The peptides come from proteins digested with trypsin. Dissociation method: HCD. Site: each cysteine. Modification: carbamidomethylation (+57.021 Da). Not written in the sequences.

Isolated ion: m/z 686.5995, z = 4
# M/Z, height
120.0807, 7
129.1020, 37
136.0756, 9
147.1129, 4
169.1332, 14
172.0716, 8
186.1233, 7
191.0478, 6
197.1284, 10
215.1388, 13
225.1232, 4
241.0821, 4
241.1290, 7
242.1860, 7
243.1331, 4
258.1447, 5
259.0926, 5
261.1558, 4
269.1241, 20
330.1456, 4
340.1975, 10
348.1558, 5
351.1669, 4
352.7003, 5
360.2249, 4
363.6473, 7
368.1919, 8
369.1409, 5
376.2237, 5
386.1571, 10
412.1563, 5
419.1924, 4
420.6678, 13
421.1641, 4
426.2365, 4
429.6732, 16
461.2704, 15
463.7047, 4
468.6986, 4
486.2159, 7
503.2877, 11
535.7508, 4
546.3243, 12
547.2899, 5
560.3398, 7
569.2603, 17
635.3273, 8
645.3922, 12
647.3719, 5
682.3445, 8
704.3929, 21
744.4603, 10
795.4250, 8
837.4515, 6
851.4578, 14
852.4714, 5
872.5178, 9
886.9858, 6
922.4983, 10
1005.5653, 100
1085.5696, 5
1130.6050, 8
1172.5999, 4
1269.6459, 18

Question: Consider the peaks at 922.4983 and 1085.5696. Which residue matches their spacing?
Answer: The spacing comes out at 163.0713. That corresponds to tyrosine (Y), residue mass 163.0633.

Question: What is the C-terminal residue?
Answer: Lysine, i.e. K.

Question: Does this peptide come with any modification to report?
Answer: Yes, it is modified: carbamylation on the N-terminus and oxidation on M1.

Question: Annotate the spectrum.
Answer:
mz,ion
120.0807,F immonium
129.1020,y1-H2O
136.0756,Y immonium
147.1129,y1
191.0478,b1
258.1447,y2-H2O
330.1456,internal-PSY-H2O
348.1558,internal-PSY
352.7003,y7(2+)
376.2237,internal-IVY
386.1571,b6(2+)
419.1924,internal-PSYA
420.6678,b7-H2O(2+)
421.1641,b7-NH3(2+)
426.2365,y8(2+)
429.6732,b7(2+)
461.2704,y4
486.2159,b8(2+)
535.7508,b9(2+)
560.3398,y5
635.3273,y12(2+)
647.3719,y6
682.3445,parent-NH3(4+)
704.3929,y7
837.4515,y15(2+)
851.4578,y8
886.9858,y16(2+)
922.4983,y9
1085.5696,y10
1172.5999,y11
1269.6459,y12

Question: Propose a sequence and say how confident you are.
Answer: [Carbamyl]-M[Oxidation]EKGEHSIVYLKPSYAFGSVGKEK
Probability: 99%

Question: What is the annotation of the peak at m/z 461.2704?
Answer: The peak at m/z 461.2704 is assigned to y4, which represents the last 4 residues (GKEK), charge 1+.